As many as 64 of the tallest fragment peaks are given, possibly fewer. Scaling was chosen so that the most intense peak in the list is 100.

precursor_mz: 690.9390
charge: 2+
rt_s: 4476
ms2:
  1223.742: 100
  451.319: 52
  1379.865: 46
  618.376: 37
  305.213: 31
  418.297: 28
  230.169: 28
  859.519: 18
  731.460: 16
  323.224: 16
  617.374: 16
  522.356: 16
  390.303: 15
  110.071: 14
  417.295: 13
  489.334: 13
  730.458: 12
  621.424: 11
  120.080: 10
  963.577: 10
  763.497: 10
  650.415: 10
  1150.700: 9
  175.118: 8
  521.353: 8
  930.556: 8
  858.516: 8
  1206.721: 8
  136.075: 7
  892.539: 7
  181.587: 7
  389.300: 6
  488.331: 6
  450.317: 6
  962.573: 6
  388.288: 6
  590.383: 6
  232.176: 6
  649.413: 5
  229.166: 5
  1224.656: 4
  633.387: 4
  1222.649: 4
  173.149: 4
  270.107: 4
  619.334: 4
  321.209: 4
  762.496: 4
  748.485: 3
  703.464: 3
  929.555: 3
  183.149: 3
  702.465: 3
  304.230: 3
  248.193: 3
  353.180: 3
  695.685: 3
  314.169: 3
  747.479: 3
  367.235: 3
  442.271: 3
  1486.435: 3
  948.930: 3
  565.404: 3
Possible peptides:
1. (+304.21)-LAELQAK(+304.21) (almost certain)
PTMs: a TMTpro tag on the N-terminus and a TMTpro tag on K7
Explained intensity: 39%
Bonds covered: 6 of 6
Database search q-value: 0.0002
Species: Mus musculus
Order taken from the database: none
Fragment assignments:
305.213 intact tag
314.169 internal AEL
390.303 a1
418.297 b1
451.319 y1
489.334 b2
522.356 y2
590.383 a3
618.376 b3
633.387 y3-NH3
650.415 y3
703.464 a4
731.460 b4
763.497 y4
859.519 b5
892.539 y5
930.556 b6
963.577 y6

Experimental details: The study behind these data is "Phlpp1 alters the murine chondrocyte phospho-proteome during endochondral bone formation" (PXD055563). Taxon: Mus musculus. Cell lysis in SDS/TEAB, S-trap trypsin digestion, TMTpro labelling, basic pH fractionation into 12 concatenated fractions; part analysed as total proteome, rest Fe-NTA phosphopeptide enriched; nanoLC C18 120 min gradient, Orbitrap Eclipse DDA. The sample: material: chondrocytes; extract: total protein (unenriched); fraction: 11. The proteins were cleaved with trypsin.